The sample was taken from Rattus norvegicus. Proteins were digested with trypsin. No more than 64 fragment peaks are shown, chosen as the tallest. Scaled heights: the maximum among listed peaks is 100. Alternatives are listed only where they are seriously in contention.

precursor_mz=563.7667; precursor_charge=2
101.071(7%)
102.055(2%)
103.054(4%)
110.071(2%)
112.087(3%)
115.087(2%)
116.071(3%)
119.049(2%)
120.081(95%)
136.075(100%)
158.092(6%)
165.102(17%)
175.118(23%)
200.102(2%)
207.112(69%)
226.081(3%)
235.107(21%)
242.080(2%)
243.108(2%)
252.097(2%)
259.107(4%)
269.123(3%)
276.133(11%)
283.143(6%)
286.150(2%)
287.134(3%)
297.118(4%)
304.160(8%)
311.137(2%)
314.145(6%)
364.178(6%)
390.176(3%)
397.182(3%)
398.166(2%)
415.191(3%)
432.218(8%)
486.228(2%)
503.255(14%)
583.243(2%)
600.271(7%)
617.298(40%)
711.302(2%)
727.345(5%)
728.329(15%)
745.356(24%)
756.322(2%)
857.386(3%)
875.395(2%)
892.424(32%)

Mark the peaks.
m/z 175.118: y(1)
m/z 304.160: y(2)
m/z 432.218: y(3)
m/z 503.255: y(4)
m/z 617.298: y(5)
m/z 745.356: y(6)
m/z 892.424: y(7)
m/z 235.107: b(2)
m/z 158.092: y(1)-17
m/z 286.150: y(2)-18
m/z 287.134: y(2)-17
m/z 415.191: y(3)-17
m/z 486.228: y(4)-17
m/z 600.271: y(5)-17
m/z 727.345: y(6)-18
m/z 728.329: y(6)-17
m/z 364.178: y(6)-18^2+
m/z 875.395: y(7)-17
m/z 207.112: a(2)
m/z 200.102: int. AQ
m/z 243.108: int. QN
m/z 276.133: int. FQ
m/z 283.143: int. YF-28
m/z 311.137: int. YF
m/z 314.145: int. QNA
m/z 390.176: int. FQN
m/z 101.071: imm. Q
m/z 102.055: imm. E
m/z 112.087: imm. R-17
m/z 120.081: imm. F
m/z 136.075: imm. Y

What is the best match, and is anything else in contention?
1) AYFQNAQER (0.99)